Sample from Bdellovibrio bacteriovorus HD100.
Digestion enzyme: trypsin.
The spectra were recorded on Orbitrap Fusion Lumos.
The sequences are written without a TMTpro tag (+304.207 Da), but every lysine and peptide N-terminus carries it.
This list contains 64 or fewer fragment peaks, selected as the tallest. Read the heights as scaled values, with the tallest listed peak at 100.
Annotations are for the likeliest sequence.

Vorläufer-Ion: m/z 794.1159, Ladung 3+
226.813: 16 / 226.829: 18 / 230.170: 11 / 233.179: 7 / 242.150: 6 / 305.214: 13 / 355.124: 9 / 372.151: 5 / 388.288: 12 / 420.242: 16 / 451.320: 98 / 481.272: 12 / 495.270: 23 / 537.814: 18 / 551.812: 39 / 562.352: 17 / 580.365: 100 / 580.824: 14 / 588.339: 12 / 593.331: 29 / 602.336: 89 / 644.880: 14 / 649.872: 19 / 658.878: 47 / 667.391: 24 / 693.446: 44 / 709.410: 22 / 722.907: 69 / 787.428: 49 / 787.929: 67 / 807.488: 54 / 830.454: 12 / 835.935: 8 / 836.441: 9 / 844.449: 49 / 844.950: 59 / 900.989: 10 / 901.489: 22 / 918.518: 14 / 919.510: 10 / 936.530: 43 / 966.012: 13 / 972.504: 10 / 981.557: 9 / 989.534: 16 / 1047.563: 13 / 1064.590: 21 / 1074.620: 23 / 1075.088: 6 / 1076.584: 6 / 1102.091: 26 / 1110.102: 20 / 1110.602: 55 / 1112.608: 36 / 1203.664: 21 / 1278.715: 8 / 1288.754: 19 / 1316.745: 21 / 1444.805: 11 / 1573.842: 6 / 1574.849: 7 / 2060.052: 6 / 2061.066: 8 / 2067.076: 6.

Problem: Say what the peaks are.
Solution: 451.320 -> y1 +K; 580.365 -> y2 +E; 693.446 -> y3 +L; 807.488 -> y4 +N; 936.530 -> y5 +E; 1064.590 -> y6 +Q; 1278.715 -> y8 +TL; 420.242 -> b1 +D; 989.534 -> b7; 495.270 -> b7²⁺; 551.812 -> b8²⁺ +I; 1203.664 -> b9 +T; 602.336 -> b9²⁺; 1316.745 -> b10 +L; 658.878 -> b10²⁺; 1444.805 -> b11 +Q; 722.907 -> b11²⁺; 1573.842 -> b12 +E; 787.428 -> b12²⁺; 844.449 -> b13²⁺ +N; 900.989 -> b14²⁺ +L; 562.352 -> y2-H2O; 918.518 -> y5-H2O; 919.510 -> y5-NH3; 1047.563 -> y6-NH3; 580.824 -> y7-NH3²⁺; 972.504 -> b7-NH3; 593.331 -> b9-H2O²⁺; 649.872 -> b10-H2O²⁺; 835.935 -> b13-NH3²⁺; 1288.754 -> a10; 242.150 -> int. LQ; 372.151 -> int. QEN; 305.214 -> tag ion; 787.929 -> b12²⁺ M+1; 836.441 -> b13-NH3²⁺ M+1; 844.950 -> b13²⁺ M+1; 1574.849 -> b12 M+1

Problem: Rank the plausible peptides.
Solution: DRPSGTAITLQENLEK
Confidence in the match: almost certain, 99%
Lower-ranked matches: none in contention

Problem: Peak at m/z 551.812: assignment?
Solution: Identity of m/z 551.812: b8²⁺ - the first 8 residues (DRPSGTAI), charge 2+.

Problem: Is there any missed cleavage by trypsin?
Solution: No, none.

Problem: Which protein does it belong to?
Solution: 4-hydroxy-tetrahydrodipicolinate reductase (dapB, Q6MRM8), residues 139 to 154.

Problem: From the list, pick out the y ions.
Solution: y1, y2, y3, y4, y5, y6 and y8.